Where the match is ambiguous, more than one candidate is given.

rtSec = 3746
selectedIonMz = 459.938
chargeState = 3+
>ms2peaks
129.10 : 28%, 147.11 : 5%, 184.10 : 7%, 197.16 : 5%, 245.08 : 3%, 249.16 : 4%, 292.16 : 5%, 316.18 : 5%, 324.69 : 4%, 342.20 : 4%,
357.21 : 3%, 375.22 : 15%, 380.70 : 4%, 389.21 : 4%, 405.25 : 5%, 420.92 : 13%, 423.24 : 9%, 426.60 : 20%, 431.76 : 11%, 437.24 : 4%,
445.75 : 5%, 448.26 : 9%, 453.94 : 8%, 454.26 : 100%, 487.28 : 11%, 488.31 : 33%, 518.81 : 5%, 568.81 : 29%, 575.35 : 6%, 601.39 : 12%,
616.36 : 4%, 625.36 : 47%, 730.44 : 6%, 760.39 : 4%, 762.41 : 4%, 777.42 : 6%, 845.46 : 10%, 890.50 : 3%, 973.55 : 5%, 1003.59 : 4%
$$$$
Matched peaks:
| m/z | ion |
|---|---|
| 147.11 | y1+ |
| 375.22 | y2+ |
| 488.31 | y3+ |
| 601.39 | y4+ |
| 730.44 | y5+ |
| 845.46 | y6+ |
| 973.55 | y7+ |
| 487.28 | y7++ |
| 568.81 | y8++ |
| 625.36 | y9++ |
| 405.25 | b3+ |
| 324.69 | b5++ |
| 777.42 | b6+ |
| 389.21 | b6++ |
| 890.50 | b7+ |
| 445.75 | b7++ |
| 1003.59 | b8+ |
| 616.36 | b9++ |
| 129.10 | y1-H2O+ |
| 357.21 | y5-NH3++ |
| 316.18 | b5-NH3++ |
| 760.39 | b6-NH3+ |
| 380.70 | b6-NH3++ |
| 437.24 | b7-NH3++ |
| 453.94 | prec-H2O+++ |
| 454.26 | prec-NH3+++ |
| 245.08 | internal-DE |
| 292.16 | internal-YK |
| 342.20 | internal-IK[+100.0160] |
Putative peptide: KLYKDEIIK[+100.0160]K
Certainty: 99%
Calculated mass: 1376.7915 Da; Protein: Dihydrolipoyllysine-residue succinyltransferase component of 2-oxoglutarate dehydrogenase complex, mitochondrial (KGD2, P19262); Position in protein: 277-286; Organism: Saccharomyces cerevisiae; Stretches of unproven order: none

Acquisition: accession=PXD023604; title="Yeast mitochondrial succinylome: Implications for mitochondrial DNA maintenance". Sample origin: Saccharomyces cerevisiae. Conditions of this sample: material: mitochondria (mitoplasts); genotype: wild type; extract: anti-succinyllysine enrichment. Digestion was done with trypsin. Fragment spectra were generated by HCD and measured on LTQ Orbitrap Elite.